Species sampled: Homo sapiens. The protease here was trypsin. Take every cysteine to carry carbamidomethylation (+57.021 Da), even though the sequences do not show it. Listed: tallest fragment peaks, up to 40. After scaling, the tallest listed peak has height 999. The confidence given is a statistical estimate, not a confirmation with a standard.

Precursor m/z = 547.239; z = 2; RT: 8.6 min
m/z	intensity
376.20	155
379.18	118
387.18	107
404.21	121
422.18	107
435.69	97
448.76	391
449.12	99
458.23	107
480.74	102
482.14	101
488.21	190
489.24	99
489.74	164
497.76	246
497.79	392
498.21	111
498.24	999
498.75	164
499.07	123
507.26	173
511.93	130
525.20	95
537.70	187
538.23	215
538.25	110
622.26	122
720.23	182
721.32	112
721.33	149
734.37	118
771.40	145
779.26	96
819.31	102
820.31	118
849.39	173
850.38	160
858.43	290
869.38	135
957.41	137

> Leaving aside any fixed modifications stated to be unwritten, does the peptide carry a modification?
Yes, it has phosphorylation on S5.

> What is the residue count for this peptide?
10 residues.

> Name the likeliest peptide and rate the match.
HSGAS[Phospho]AEVQK
Reliability: 0.95

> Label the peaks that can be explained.
498.24 (prec-H3PO4++); 858.43 (y9-H3PO4); 538.23 (prec-H2O++); 720.23 (b7); 849.39 (b9-H3PO4); 721.33 (b8-H3PO4); 771.40 (y8-H3PO4); 869.38 (y8); 622.26 (b7-H3PO4); 422.18 (b5-H3PO4); 819.31 (b8)